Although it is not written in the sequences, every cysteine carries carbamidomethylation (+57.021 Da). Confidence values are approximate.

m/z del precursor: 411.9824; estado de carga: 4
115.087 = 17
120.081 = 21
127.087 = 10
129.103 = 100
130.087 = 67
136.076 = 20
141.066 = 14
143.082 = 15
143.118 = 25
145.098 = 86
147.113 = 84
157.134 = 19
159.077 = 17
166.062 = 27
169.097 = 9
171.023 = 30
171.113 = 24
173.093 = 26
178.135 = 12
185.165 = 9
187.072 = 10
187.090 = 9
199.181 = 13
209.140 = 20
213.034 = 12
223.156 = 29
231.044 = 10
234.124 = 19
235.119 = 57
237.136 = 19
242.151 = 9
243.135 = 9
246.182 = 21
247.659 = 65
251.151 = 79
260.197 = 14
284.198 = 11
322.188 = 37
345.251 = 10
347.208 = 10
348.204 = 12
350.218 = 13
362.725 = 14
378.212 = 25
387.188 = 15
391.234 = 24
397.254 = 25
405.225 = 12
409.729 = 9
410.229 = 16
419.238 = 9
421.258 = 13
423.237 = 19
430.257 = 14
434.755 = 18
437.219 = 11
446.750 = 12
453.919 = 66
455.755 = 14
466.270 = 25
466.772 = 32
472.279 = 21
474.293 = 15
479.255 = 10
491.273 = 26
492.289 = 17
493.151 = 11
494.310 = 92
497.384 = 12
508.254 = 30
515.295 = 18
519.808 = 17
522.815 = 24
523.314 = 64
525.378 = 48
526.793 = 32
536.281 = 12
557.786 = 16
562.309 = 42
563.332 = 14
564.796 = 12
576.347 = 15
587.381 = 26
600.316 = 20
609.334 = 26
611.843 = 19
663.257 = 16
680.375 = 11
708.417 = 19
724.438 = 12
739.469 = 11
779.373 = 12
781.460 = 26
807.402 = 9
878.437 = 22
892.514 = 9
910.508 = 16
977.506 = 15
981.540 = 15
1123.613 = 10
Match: TALHVAAAEGHIEVVK, probability 99%
Formula: C73H121N21O22; Calculated monoisotopic mass: 1643.8995 Da; Precursor mass error: +0.6 ppm; Share of listed intensity explained: 39%; Bond coverage: 15 of 15; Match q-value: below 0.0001; Source protein: Glutaminase liver isoform, mitochondrial (Gls2, Q571F8); Precursor neutral mass: 1643.900 Da
Peak labels:
129.103: y1-H2O
130.087: y1-NH3
145.098: a2
147.113: y1
173.093: b2
242.151: y6³⁺
246.182: y2
322.188: internal ALH
345.251: y3
350.218: internal LHV
362.725: y6²⁺
391.234: y7²⁺
405.225: b4-H2O
421.258: internal ALHV
423.237: b4
437.219: internal EGHI
446.750: y8-H2O²⁺
453.919: y13³⁺
455.755: y8²⁺
474.293: y4
491.273: y9²⁺
515.295: y15³⁺
526.793: y10²⁺
562.309: y11²⁺
587.381: y5
611.843: y12²⁺
680.375: y13²⁺
724.438: y6
781.460: y7
910.508: y8
981.540: y9
1123.613: y11

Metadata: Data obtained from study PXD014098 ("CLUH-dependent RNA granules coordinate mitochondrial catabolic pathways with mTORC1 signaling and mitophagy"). The sample was sourced from Mus musculus. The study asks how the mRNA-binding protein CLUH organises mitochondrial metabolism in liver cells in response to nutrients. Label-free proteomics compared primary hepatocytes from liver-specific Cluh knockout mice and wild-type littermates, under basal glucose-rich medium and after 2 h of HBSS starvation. Sample conditions: material: primary hepatocytes; genotype: liver-specific Cluh knockout. Protease used: trypsin. Fragmentation was carried out by HCD, with Q Exactive as the instrument.